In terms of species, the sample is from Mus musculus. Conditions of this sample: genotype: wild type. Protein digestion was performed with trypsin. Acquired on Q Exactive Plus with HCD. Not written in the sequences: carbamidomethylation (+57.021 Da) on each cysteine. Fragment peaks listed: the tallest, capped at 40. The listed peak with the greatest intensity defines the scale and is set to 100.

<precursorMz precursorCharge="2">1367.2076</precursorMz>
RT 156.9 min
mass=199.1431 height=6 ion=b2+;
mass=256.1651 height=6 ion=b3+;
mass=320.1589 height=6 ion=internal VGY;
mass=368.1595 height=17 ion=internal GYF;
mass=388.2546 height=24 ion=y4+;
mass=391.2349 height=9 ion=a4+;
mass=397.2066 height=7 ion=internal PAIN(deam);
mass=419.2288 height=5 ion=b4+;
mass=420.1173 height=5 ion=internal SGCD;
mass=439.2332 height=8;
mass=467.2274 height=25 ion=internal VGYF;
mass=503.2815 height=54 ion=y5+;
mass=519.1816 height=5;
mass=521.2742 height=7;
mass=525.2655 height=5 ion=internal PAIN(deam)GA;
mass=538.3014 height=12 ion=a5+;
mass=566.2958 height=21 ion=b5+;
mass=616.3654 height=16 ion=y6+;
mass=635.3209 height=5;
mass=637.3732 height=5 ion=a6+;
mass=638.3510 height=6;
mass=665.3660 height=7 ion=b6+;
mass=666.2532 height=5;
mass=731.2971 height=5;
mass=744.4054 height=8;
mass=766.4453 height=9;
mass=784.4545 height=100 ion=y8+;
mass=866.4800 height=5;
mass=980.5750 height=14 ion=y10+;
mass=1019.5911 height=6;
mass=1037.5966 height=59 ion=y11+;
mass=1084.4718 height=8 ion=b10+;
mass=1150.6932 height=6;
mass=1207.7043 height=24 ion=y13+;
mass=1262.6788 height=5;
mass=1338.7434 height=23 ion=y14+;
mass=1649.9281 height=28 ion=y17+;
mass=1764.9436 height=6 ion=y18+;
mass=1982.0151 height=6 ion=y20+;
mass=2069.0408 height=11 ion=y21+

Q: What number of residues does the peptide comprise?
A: A total of 27 residues.

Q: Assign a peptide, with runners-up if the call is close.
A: VVGYFVSGCDPTIMGIGPVPAIN(deam)GALK (0.99)

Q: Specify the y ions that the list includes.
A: y4, y5, y6, y8, y10, y11, y13, y14, y17, y18, y20 and y21.

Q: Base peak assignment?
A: m/z 784.4545 is assigned as y8+, that is, the last 8 residues (PAINGALK), charge 1+.

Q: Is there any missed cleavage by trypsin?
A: None were missed.